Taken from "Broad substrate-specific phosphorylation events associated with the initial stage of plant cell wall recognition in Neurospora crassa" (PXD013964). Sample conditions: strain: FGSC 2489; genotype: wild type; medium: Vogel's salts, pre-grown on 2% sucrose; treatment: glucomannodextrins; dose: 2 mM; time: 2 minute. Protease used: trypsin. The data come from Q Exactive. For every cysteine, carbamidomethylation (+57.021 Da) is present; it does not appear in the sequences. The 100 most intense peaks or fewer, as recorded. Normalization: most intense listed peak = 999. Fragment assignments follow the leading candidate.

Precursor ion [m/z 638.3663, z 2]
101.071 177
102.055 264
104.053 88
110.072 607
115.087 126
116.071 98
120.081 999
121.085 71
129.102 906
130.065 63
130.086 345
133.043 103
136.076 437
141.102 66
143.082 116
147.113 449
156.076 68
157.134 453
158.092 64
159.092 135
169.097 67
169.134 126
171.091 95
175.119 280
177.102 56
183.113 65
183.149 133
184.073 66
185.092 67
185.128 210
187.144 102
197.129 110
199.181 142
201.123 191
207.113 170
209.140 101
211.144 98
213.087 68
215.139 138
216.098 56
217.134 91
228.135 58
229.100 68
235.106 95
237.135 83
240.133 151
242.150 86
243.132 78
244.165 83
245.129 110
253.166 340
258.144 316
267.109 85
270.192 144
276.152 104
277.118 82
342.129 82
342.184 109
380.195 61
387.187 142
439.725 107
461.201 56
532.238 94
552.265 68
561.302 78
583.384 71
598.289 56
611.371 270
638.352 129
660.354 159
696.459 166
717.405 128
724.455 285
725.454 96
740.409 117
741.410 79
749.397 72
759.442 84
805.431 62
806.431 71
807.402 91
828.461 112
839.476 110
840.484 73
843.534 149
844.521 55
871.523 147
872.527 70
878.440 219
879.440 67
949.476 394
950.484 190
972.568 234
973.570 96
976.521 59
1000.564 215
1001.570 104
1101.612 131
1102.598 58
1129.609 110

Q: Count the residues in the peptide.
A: The peptide is 10 residues long.

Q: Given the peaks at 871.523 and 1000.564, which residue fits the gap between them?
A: With a residue mass of 129.043, glutamate (E) matches the gap of 129.041.

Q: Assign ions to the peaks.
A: 147.113 [y1 +K], 276.152 [y2 +E], 552.265 [y4 +FE], 270.192 [b2 +LR], 611.371 [b5 +PML], 724.455 [b6 +I], 871.523 [b7 +F], 1000.564 [b8 +E], 1129.609 [b9 +E], 129.102 [y1-H2O], 130.086 [y1-NH3], 258.144 [y2-H2O], 387.187 [y3-H2O], 253.166 [b2-NH3], 696.459 [a6], 843.534 [a7], 972.568 [a8], 1101.612 [a9], 342.184 [internal PML], 102.055 [imm. E], 104.053 [imm. M], 120.081 [imm. F], 121.085 [imm. F iso1], 725.454 [b6 iso1], 872.527 [b7 iso1], 973.570 [a8 iso1], 1001.570 [b8 iso1]

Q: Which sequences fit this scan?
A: LRPMLIFEEK
Estimated confidence: 90%
Competing matches: nothing close

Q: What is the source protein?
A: 4-aminobutyrate aminotransferase (NCU08998, U9W589), residues 489 to 498.

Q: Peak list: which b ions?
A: b2, b5, b6, b7, b8 and b9.

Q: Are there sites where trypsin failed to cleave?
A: No site was missed.